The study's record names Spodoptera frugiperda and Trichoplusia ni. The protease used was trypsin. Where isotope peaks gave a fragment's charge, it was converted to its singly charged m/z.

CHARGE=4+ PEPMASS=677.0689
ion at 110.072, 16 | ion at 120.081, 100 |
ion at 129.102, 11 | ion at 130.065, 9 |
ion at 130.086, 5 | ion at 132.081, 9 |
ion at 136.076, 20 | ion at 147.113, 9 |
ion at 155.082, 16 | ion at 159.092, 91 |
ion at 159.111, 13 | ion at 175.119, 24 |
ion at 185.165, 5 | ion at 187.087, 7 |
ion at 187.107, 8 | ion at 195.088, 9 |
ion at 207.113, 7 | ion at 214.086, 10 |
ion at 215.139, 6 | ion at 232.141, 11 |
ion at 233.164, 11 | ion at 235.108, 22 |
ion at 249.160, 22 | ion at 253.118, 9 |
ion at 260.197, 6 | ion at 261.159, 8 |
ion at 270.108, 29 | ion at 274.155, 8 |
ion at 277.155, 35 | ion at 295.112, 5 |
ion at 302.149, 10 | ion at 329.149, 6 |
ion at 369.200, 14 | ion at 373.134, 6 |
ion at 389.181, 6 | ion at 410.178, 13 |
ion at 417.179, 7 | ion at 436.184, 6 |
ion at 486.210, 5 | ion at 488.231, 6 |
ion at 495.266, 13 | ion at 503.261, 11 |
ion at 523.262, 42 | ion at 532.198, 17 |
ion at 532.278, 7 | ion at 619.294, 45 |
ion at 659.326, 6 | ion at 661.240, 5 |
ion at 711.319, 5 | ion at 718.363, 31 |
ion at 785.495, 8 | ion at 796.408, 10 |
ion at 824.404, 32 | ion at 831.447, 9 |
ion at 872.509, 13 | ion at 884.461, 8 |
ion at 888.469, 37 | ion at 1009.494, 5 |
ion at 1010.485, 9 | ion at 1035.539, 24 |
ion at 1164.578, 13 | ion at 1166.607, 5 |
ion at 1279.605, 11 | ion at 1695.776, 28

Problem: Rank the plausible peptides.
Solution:
- HGTNIPGFWPGDFDEFGLVSYHGR [0.99]

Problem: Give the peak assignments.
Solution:
* 110.072 = imm. H
* 120.081 = imm. F
* 136.076 = imm. Y
* 155.082 = int. PG
* 159.092 = imm. W
* 159.111 = int. VS-CO
* 175.119 = y1
* 187.107 = int. VS
* 195.088 = b2
* 232.141 = y2
* 270.108 = int. PGD
* 302.149 = b6-NH3++
* 369.200 = y3
* 410.178 = b4
* 417.179 = int. PGDF
* 488.231 = int. PGFW
* 495.266 = a5
* 523.262 = b5
* 619.294 = y5
* 659.326 = b7-H2O
* 718.363 = y6
* 796.408 = a8
* 824.404 = b8
* 831.447 = y7
* 888.469 = y8
* 1010.485 = b9
* 1035.539 = y9
* 1695.776 = y15

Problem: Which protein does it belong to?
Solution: Elongator complex protein 1 (SFRICE_005014, A0A2H1VLT3, Spodoptera frugiperda), residues 288 to 311 (not unique: other genes encoding it, 1).

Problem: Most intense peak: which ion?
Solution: Ion: imm. F. m/z: 120.081. Corresponds to the immonium ion of phenylalanine.

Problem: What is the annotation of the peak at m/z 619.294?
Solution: The peak at m/z 619.294 is y5: the last 5 residues (SYHGR), charge 1+.

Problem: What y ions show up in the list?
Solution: y1, y2, y3, y5, y6, y7, y8, y9 and y15.